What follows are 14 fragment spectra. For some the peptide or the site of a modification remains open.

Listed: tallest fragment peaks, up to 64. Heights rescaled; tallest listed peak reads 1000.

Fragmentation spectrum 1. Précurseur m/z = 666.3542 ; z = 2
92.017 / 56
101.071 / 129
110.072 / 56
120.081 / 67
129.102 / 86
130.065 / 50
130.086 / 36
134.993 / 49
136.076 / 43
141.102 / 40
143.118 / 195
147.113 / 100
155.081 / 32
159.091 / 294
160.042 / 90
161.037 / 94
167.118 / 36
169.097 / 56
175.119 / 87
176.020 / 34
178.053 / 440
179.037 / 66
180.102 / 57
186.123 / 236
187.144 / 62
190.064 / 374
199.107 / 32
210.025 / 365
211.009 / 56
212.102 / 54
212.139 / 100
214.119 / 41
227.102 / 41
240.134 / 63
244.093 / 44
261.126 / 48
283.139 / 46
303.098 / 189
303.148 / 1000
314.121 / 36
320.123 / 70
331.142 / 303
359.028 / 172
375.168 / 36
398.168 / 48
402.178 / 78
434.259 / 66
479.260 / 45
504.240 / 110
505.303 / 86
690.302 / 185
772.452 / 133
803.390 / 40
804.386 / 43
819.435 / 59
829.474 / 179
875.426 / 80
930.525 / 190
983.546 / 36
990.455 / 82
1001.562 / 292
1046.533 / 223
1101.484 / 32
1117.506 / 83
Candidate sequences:
1. [+57.0215]-C[+57.0215]LATGPGIASTVK (very low)
Fragment ions: 303.148 -> a2, 190.064 -> a1, 331.142 -> b2, 1001.562 -> y11, 930.525 -> y10, 829.474 -> y9, 772.452 -> y8, 147.113 -> y1, 129.102 -> y1-H2O, 505.303 -> y5, 402.178 -> b3, 434.259 -> y4, 212.102 -> int GPG, 130.086 -> y1-NH3, 983.546 -> y11-H2O

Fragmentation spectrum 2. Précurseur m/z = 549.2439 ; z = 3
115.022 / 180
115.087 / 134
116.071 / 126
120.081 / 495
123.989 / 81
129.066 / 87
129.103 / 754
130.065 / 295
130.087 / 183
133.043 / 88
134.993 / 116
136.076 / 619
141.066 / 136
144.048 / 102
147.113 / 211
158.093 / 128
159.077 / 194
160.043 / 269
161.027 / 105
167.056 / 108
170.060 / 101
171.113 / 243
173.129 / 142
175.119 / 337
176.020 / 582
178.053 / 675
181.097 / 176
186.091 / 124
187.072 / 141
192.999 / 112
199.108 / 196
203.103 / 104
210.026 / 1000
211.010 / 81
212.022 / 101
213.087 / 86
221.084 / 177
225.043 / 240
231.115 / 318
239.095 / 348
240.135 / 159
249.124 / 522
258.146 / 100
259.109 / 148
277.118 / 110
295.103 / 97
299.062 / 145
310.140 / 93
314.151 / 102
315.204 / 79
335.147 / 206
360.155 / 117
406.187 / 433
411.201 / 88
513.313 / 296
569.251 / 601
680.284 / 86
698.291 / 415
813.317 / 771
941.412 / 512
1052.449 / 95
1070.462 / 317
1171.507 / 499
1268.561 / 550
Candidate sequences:
1. EFTPTEKDEYAC[+57.0215]R (very high)
Precursor mass error: +0.5 ppm; Matched intensity: 49%; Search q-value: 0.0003; Protein's organism: Homo sapiens
Fragment ions: 813.317 -> y6, 136.076 -> Imm-Y, 569.251 -> y4, 1268.561 -> y10, 249.124 -> a2, 941.412 -> y7, 1171.507 -> y9, 120.081 -> Imm-F, 406.187 -> y3, 698.291 -> y5, 175.119 -> y1, 1070.462 -> y8, 171.113 -> int TP-CO, 335.147 -> y2, 199.108 -> int TP, 181.097 -> int TP-H2O, 240.135 -> int EK-H2O, 259.109 -> b2-H2O, 158.093 -> y1-NH3, 360.155 -> b3-H2O, 277.118 -> b2, 258.146 -> int EK, 1052.449 -> y8-H2O, 133.043 -> Imm-C(cam), 680.284 -> y5-H2O

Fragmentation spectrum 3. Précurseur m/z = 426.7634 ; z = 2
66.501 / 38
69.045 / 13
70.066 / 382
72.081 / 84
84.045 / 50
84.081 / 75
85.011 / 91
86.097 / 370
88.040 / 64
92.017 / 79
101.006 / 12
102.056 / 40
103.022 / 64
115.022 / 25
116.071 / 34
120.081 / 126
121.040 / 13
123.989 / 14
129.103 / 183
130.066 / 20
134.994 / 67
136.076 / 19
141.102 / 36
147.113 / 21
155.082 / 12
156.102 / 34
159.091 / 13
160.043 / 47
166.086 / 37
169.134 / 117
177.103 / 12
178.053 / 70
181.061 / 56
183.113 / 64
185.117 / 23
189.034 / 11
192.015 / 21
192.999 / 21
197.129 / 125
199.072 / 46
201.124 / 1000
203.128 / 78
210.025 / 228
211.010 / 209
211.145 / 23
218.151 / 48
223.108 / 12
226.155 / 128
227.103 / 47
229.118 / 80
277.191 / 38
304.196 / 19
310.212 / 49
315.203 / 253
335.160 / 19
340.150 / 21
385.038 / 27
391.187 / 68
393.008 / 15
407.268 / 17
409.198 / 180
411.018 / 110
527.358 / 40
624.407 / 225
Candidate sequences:
1. EVPLVPAK (high)
Precursor mass error: +0.7 ppm; Matched intensity: 58%; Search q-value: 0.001; Protein's organism: Homo sapiens
Fragment ions: 201.124 -> a2, 70.066 -> Imm-P, 86.097 -> Imm-L/I, 315.203 -> y3, 624.407 -> y6, 129.103 -> y1-H2O, 197.129 -> int VP, 169.134 -> int VP-CO, 72.081 -> Imm-V, 229.118 -> b2, 84.081 -> Imm-K-NH3, 84.045 -> Imm-E-H2O, 310.212 -> int VPL, 218.151 -> y2, 102.056 -> a1, 527.358 -> y5, 211.145 -> int PL, 147.113 -> y1, 304.196 -> y6-NH3++, 407.268 -> int PLVP

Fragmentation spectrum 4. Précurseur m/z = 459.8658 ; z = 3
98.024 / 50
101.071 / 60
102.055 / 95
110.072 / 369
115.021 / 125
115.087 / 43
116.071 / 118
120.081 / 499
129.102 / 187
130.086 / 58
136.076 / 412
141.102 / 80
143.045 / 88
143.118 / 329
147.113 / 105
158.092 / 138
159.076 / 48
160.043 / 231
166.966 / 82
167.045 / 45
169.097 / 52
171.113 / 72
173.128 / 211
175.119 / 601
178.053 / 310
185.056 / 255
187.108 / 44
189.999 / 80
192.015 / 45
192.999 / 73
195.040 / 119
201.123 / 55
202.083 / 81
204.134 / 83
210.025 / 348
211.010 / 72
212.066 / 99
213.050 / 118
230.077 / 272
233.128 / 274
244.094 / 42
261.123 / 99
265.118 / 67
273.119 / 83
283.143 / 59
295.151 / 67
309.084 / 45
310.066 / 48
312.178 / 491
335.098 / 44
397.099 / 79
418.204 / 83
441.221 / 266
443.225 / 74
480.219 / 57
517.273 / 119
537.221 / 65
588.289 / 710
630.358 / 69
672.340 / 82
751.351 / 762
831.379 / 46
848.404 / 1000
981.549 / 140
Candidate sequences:
1. DNDNAPYFEHR (very high)
Precursor mass error: +0.7 ppm; Matched intensity: 59%; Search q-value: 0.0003; Protein's organism: Homo sapiens
Fragment ions: 848.404 -> y6, 751.351 -> y5, 588.289 -> y4, 175.119 -> y1, 120.081 -> Imm-F, 312.178 -> y2, 136.076 -> Imm-Y, 110.072 -> Imm-H, 233.128 -> int PY-CO, 230.077 -> b2, 441.221 -> y3, 158.092 -> y1-NH3, 213.050 -> b2-NH3, 212.066 -> b2-H2O, 261.123 -> int PY, 102.055 -> Imm-E, 202.083 -> a2, 141.102 -> int AP-CO, 295.151 -> y2-NH3, 169.097 -> int AP, 831.379 -> y6-NH3

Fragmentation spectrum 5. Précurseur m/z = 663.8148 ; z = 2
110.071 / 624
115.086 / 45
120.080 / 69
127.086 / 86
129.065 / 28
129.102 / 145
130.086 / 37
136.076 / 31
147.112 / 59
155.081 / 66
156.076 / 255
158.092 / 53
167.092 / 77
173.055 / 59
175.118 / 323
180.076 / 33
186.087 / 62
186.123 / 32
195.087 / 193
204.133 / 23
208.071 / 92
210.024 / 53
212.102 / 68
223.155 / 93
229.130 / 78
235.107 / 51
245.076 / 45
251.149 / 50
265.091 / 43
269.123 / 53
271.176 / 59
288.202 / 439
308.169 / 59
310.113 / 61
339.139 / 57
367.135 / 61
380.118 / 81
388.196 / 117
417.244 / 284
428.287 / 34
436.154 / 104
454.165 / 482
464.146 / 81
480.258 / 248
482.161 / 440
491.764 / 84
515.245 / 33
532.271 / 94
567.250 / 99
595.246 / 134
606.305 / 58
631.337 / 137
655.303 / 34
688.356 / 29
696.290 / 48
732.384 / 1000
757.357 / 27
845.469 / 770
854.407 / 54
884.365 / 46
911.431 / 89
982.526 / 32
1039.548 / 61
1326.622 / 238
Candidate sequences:
1. DGDGHITVDELR (very high)
Precursor mass error: -4.6 ppm; Matched intensity: 73%; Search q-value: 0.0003; Protein's organism: Homo sapiens
Fragment ions: 732.384 -> y6, 845.469 -> y7, 110.071 -> Imm-H, 454.165 -> a5, 482.161 -> b5, 288.202 -> y2, 175.118 -> y1, 417.244 -> y3, 1326.622 -> prec, 195.087 -> int GH, 631.337 -> y5, 595.246 -> b6, 567.250 -> a6, 532.271 -> y4, 223.155 -> int HI-CO, 491.764 -> y8++, 464.146 -> b5-H2O, 167.092 -> int GH-CO, 310.113 -> int DGH, 1039.548 -> y9, 367.135 -> int GDGH, 271.176 -> y2-NH3, 308.169 -> int GHI, 173.055 -> b2, 606.305 -> y11++, 158.092 -> y1-NH3, 251.149 -> int HI, 696.290 -> b7, 245.076 -> int DE, 655.303 -> prec-NH3++, 515.245 -> y4-NH3, 982.526 -> y8

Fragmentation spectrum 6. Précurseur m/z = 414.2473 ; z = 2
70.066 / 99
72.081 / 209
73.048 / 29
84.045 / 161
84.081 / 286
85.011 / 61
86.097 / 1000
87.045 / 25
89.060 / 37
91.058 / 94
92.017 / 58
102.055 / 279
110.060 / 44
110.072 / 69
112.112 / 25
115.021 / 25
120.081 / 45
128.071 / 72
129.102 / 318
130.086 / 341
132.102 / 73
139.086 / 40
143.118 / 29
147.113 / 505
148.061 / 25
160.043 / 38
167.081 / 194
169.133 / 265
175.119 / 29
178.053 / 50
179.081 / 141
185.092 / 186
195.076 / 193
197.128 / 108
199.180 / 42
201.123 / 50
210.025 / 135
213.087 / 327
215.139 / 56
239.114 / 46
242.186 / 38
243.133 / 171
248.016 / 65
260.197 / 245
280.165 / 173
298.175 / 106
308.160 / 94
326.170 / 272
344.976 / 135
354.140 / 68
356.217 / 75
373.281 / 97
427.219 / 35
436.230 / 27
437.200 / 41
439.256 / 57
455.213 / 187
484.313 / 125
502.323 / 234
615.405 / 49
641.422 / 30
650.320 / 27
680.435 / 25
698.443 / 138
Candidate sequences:
1. [+26.0157]-EGLELLK (low)
Fragment ions: 86.097 -> Imm-L/I, 147.113 -> y1, 130.086 -> y1-NH3, 213.087 -> b2, 129.102 -> y1-H2O, 84.081 -> Imm-K-NH3, 102.055 -> Imm-E, 326.170 -> b3, 260.197 -> y2, 502.323 -> y4, 195.076 -> b2-H2O, 455.213 -> b4, 185.092 -> a2, 243.133 -> int LE, 84.045 -> Imm-E-H2O, 484.313 -> y4-H2O, 298.175 -> a3, 373.281 -> y3, 308.160 -> b3-H2O, 356.217 -> int LEL, 128.071 -> a1, 215.139 -> int LE-CO, 615.405 -> y5, 437.200 -> b4-H2O, 242.186 -> y2-H2O, 427.219 -> a4

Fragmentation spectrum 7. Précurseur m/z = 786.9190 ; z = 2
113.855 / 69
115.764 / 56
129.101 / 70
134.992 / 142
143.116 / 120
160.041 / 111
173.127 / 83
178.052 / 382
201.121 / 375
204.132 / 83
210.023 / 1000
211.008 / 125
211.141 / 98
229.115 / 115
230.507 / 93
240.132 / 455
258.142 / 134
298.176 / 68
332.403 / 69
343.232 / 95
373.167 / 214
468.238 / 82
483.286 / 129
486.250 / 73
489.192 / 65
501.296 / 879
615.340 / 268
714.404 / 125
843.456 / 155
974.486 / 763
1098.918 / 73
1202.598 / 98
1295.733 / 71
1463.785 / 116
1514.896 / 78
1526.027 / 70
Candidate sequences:
1. LSGLDIMEVNPSLGK (very high)
Precursor mass error: +0.4 ppm; Matched intensity: 59%; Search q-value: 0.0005; Protein's organism: Homo sapiens
Fragment ions: 501.296 -> y5, 974.486 -> y9, 240.132 -> b3-H2O, 201.121 -> b2, 615.340 -> y6, 373.167 -> int SGLD, 843.456 -> y8, 258.142 -> b3, 483.286 -> y5-H2O, 714.404 -> y7, 229.115 -> int LD, 1202.598 -> y11, 204.132 -> y2, 173.127 -> a2, 468.238 -> b5-H2O, 486.250 -> b5, 129.101 -> y1-H2O, 489.192 -> int DIME

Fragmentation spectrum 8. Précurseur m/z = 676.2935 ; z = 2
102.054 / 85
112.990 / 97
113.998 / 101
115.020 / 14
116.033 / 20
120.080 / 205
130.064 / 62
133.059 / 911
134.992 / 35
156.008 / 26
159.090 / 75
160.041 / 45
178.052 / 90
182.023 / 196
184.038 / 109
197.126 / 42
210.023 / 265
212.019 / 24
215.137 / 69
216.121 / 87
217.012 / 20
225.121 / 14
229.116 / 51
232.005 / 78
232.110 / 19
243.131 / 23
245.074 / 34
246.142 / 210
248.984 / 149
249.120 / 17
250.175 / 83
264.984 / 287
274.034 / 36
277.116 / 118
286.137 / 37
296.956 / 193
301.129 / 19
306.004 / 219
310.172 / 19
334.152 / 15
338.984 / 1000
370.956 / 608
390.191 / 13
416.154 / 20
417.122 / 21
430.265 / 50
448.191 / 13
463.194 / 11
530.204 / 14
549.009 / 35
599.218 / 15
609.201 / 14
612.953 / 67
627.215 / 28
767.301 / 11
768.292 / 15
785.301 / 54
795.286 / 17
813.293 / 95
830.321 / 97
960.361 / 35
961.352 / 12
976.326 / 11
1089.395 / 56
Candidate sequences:
1. LGDEDNWFEIN (very high)
Precursor mass error: -0.3 ppm; Matched intensity: 30%; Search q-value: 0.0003; Protein's organism: Homo sapiens
Fragment ions: 133.059 -> y1, 246.142 -> y2, 120.080 -> Imm-F, 830.321 -> b7, 813.293 -> b7-NH3, 102.054 -> Imm-E, 159.090 -> Imm-W, 1089.395 -> b9-NH3, 229.116 -> y2-NH3, 286.137 -> b3, 960.361 -> b8-NH3, 627.215 -> b6-NH3, 417.122 -> int GDED, 116.033 -> y1-NH3, 416.154 -> int DNW, 530.204 -> b5, 448.191 -> int NWF, 463.194 -> int WFE

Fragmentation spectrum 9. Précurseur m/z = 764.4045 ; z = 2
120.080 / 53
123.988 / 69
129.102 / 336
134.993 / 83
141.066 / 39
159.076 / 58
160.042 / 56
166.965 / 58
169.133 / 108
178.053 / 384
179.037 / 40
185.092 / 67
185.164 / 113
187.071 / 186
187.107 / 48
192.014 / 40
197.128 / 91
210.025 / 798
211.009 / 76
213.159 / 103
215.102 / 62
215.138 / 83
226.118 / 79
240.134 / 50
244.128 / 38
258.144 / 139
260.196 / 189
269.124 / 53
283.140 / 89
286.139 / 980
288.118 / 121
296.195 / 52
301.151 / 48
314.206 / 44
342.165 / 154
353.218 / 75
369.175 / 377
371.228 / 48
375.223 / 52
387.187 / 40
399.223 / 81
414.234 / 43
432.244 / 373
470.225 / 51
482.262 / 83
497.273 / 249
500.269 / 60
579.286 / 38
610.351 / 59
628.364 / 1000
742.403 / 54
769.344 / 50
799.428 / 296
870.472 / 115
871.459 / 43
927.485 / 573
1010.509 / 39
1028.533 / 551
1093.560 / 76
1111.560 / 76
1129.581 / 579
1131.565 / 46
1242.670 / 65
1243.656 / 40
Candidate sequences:
1. ADVLTTGAGNPVGDKL (very high)
Precursor mass error: +0.3 ppm; Matched intensity: 69%; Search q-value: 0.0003; Protein's organism: Homo sapiens
Fragment ions: 628.364 -> y6, 286.139 -> b3, 1129.581 -> y12, 927.485 -> y10, 1028.533 -> y11, 369.175 -> int PVGD, 432.244 -> y4, 799.428 -> y8, 497.273 -> int PVGDK, 260.196 -> y2, 187.071 -> b2, 258.144 -> a3, 870.472 -> y9, 185.164 -> int VL-CO, 169.133 -> int PV-CO, 213.159 -> int VL, 197.128 -> int PV, 215.138 -> int LT, 482.262 -> b5-H2O, 399.223 -> b4, 1242.670 -> y13, 215.102 -> int DV, 500.269 -> b5, 610.351 -> y6-H2O, 159.076 -> a2, 742.403 -> y7, 269.124 -> int GNP, 375.223 -> y3, 296.195 -> int VLT-H2O, 187.107 -> int DV-CO, 301.151 -> int GDK, 371.228 -> a4, 314.206 -> int VLT, 414.234 -> y4-H2O, 244.128 -> int DK

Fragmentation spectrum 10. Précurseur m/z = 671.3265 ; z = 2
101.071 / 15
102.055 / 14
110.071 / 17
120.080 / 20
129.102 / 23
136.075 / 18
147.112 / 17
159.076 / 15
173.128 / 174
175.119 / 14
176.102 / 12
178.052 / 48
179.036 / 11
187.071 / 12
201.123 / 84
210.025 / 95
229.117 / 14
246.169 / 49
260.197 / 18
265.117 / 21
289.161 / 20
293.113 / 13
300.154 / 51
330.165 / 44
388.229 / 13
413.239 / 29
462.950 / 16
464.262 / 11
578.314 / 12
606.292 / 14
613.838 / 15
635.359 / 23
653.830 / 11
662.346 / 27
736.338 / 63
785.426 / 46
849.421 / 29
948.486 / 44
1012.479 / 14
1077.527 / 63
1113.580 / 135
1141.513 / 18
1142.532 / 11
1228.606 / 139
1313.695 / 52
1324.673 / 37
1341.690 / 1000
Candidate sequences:
1. TVEYLSNM[+15.9949]VGGR (high)
Precursor mass error: -0.7 ppm; Matched intensity: 24%; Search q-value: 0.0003; Protein's organism: Homo sapiens
Fragment ions: 173.128 -> a2, 201.123 -> b2, 736.338 -> y7, 1077.527 -> y10-CH4SO, 785.426 -> y8-CH4SO, 330.165 -> b3, 948.486 -> y9-CH4SO, 849.421 -> y8, 289.161 -> y3, 136.075 -> Imm-Y, 1012.479 -> y9, 102.055 -> Imm-E, 175.119 -> y1, 388.229 -> y4

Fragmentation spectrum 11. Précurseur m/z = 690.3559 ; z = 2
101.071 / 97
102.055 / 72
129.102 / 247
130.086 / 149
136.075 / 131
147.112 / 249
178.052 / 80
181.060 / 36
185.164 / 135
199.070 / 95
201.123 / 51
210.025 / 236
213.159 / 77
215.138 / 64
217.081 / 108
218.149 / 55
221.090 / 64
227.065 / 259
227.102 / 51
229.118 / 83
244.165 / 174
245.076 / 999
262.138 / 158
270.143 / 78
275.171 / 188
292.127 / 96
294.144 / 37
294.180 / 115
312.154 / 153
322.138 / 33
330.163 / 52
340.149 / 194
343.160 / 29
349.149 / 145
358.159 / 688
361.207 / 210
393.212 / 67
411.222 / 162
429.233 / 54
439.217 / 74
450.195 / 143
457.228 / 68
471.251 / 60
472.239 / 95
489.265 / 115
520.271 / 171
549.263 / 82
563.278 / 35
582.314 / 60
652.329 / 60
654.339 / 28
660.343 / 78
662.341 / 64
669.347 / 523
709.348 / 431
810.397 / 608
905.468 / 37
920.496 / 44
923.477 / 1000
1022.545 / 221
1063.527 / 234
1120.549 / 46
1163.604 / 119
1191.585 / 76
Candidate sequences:
1. EDLVLTGYQVDK (very high)
Precursor mass error: -0.6 ppm; Matched intensity: 70%; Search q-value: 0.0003; Protein's organism: Homo sapiens
Fragment ions: 923.477 -> y8, 245.076 -> b2, 358.159 -> b3, 810.397 -> y7, 709.348 -> y6, 227.065 -> b2-H2O, 147.112 -> y1, 129.102 -> y1-H2O, 1022.545 -> y9, 361.207 -> y3, 340.149 -> b3-H2O, 262.138 -> y2, 130.086 -> y1-NH3, 349.149 -> int GYQ, 450.195 -> int TGYQ, 185.164 -> int LV-CO, 136.075 -> Imm-Y, 489.265 -> y4, 217.081 -> a2, 101.071 -> Imm-Q, 292.127 -> int YQ, 472.239 -> y4-NH3, 229.118 -> int DL, 213.159 -> int LV, 439.217 -> b4-H2O, 102.055 -> a1, 457.228 -> b4, 215.138 -> int LT, 221.090 -> int GY, 652.329 -> y5, 471.251 -> y4-H2O, 429.233 -> a4, 330.163 -> a3, 201.123 -> int DL-CO, 905.468 -> y8-H2O, 322.138 -> int TGY, 343.160 -> int QVD

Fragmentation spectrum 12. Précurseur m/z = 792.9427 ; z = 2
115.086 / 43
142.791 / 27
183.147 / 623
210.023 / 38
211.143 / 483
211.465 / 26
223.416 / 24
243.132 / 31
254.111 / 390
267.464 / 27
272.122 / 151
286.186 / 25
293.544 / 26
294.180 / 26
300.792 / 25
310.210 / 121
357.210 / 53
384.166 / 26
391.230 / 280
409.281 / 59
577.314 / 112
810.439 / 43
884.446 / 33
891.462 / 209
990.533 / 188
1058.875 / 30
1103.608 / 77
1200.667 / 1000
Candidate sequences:
1. SSPLPLVVNTWPFK (very high)
Precursor mass error: -0.2 ppm; Matched intensity: 87%; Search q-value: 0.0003; Protein's organism: Homo sapiens
Fragment ions: 1200.667 -> y10, 183.147 -> int PL-CO, 211.143 -> int PL, 254.111 -> b3-H2O, 391.230 -> y3, 891.462 -> y7, 990.533 -> y8, 272.122 -> b3, 310.210 -> int PLV, 577.314 -> y4, 1103.608 -> y9, 294.180 -> y2

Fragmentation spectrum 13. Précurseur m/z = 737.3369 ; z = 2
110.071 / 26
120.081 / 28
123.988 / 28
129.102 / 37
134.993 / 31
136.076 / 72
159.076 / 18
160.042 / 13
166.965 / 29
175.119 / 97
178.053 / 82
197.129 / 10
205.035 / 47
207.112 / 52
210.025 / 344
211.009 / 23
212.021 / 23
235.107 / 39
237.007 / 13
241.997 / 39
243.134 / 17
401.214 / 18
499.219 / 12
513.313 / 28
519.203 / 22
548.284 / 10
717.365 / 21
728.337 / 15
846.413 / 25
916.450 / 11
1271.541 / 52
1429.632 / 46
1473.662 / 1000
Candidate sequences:
1. AYLEEEC[+57.0215]PATLR with a sodium ion in place of a proton (+21.982 Da); the site is not settled (low)
Fragment ions: 1473.662 -> prec, 175.119 -> y1, 136.076 -> Imm-Y, 207.112 -> a2, 235.107 -> b2, 846.413 -> y7, 717.365 -> y6, 728.337 -> prec-H2O++, 499.219 -> b4

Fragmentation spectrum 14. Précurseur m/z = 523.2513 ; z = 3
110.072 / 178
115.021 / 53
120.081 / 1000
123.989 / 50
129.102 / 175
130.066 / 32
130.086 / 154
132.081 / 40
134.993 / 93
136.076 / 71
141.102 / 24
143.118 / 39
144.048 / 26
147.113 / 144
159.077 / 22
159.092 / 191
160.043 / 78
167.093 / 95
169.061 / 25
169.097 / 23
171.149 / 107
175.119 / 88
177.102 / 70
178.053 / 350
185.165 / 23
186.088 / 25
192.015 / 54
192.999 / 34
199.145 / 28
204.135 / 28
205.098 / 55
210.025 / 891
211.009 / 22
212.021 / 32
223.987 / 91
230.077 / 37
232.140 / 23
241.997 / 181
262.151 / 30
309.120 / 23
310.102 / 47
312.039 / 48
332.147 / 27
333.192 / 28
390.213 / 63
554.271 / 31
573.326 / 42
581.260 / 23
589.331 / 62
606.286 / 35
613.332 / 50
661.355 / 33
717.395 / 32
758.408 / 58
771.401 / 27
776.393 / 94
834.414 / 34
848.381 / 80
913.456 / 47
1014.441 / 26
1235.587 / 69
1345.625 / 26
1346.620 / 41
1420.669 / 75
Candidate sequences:
1. FGQGAH[+57.0215]HGLSEGWK (moderate)
Fragment ions: 120.081 -> Imm-F, 159.092 -> Imm-W, 110.072 -> Imm-H, 129.102 -> y1-H2O, 130.086 -> y1-NH3, 147.113 -> y1, 776.393 -> y7, 1420.669 -> y13, 177.102 -> a2, 1235.587 -> y11, 390.213 -> y3, 205.098 -> b2, 913.456 -> y8, 1346.620 -> y12-NH3, 606.286 -> y5, 554.271 -> y9++, 333.192 -> y2, 332.147 -> int H[+57.0215]H, 1345.625 -> y12-H2O, 186.088 -> int GQ, 581.260 -> b11-NH3++

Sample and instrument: Biological source: Homo sapiens. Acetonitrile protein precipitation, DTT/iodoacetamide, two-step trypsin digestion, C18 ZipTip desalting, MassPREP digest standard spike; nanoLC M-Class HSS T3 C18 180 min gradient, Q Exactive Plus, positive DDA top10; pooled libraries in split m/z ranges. Proteins were cut into peptides with trypsin. Recorded on Q Exactive Plus. Peaks come from MaxQuant's processed lists, in which most multiply charged fragments are given as 1+.